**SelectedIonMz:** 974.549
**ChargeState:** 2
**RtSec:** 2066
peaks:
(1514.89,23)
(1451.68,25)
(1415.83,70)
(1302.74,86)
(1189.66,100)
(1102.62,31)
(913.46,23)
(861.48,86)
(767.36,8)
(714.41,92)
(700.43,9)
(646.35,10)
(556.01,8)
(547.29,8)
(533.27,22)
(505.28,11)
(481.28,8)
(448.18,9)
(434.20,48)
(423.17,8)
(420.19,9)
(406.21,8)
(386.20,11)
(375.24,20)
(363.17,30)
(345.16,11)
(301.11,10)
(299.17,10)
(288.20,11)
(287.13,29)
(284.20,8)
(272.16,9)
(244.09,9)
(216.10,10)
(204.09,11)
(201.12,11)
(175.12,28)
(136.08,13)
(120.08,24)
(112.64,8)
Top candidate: FSQAVILSQLFPLESIR
Probability: 99%
Modifications: none
Share of listed intensity explained: 82%
Bond coverage: 11 of 16
Peaks accounted for:
y1 +R: 175.12
y2 +I: 288.20
y3 +S: 375.24
y6 +PLE: 714.41
y7 +F: 861.48
y9 +QL: 1102.62
y10 +S: 1189.66
y11 +L: 1302.74
y12 +I: 1415.83
y13 +V: 1514.89
b3 +FSQ: 363.17
b4 +A: 434.20
b5 +V: 533.27
b6 +I: 646.35
b3-H2O: 345.16
a4: 406.21
a5: 505.28
internal LS: 201.12
internal SQ: 216.10
internal AVI: 284.20
internal SQA: 287.13
internal QAV: 299.17
internal SQAV: 386.20
immonium F: 120.08

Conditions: The sample is from Homo sapiens. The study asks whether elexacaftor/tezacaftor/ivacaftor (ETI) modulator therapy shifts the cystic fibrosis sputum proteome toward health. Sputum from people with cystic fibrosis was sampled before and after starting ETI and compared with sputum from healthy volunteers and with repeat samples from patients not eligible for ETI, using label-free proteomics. Sample conditions: material: sputum. The protease here was trypsin. Acquisition was done on Q Exactive HF.